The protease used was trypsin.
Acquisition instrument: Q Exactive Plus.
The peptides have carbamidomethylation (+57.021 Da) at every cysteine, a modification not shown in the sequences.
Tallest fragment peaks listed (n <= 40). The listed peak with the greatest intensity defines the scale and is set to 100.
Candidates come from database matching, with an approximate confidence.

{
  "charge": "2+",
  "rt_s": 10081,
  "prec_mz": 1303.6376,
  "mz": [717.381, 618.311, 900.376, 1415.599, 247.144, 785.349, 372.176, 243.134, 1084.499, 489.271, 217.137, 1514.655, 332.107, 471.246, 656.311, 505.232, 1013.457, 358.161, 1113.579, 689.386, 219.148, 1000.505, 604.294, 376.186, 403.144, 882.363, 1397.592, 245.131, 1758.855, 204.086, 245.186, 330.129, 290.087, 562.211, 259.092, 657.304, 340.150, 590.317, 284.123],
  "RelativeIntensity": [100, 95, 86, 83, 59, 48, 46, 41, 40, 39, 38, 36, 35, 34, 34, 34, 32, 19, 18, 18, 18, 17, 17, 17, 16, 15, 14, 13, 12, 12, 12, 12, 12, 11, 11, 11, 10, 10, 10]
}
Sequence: FVIEEVPGELMQEDLATDDVMLL - 0.90
Calculated monoisotopic mass: 2605.2543 Da
Explained intensity: 51%
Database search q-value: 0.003
Protein: Gelsolin (GSN, Q3SX14)
Measured neutral mass: 2605.261 Da
Residues whose order the peaks leave open: F1-V2, I3-E4, P7-E9, M11-D18, D19-M21
Assigned peaks:
717.38	b6
618.31	b5
247.14	b2
372.18	int IEE
489.27	b4
332.11	int TDD
471.25	int VIEE
656.31	int PGELMQ
358.16	int EEV
1113.58	b10
689.39	a6
219.15	a2
1000.51	b9
403.14	int ATDD
245.19	y2
330.13	int DDV
340.15	int EEV-H2O
590.32	y5
284.12	int PGE